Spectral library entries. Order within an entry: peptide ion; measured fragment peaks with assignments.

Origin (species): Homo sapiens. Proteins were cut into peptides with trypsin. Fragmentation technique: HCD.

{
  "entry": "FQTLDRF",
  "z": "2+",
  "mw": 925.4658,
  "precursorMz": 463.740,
  "mz": [101.071, 102.055, 103.054, 110.071, 115.087, 116.071, 117.102, 120.081, 129.102, 130.086, 131.049, 136.076, 143.117, 147.112, 159.091, 165.102, 169.133, 171.112, 173.128, 185.091, 185.164, 187.143, 197.128, 201.123, 213.086, 215.139, 226.118, 228.134, 234.144, 242.080, 255.109, 259.107, 260.197, 261.155, 275.653, 276.133, 292.166, 322.187, 359.028, 360.029, 361.025, 372.194, 381.198, 407.755, 420.187, 437.214, 437.707, 446.221, 486.266, 504.276, 513.338, 550.297, 551.307, 582.335, 607.320, 626.424, 633.333, 649.331, 651.345, 658.375, 744.363, 761.392, 762.378, 779.401],
  "intensity": [20, 26, 20, 99, 17, 34, 31, 999, 211, 81, 22, 196, 46, 93, 25, 300, 27, 19, 23, 27, 32, 30, 30, 24, 17, 18, 34, 31, 23, 56, 20, 94, 19, 44, 17, 117, 17, 114, 18, 38, 20, 51, 89, 21, 18, 75, 20, 24, 110, 78, 27, 123, 23, 23, 20, 54, 29, 31, 601, 63, 19, 34, 158, 65],
  "ion": ["immonium Q", "", "", "", "", "", "", "immonium F", "", "", "", "", "", "", "", "", "", "", "", "", "", "int TL-CO", "int TL-H2O", "", "", "int TL", "", "", "", "", "", "b2-NH3", "", "", "y4 2+", "b2", "", "y2", "", "", "", "b6-H2O 2+", "b6 2+", "", "y3-NH3", "y3", "", "", "int TLDR", "", "", "y4", "", "", "", "", "y5-H2O", "", "y5", "", "b6-NH3", "b6", "y6-NH3", "y6"]
}
Match confidence: 99%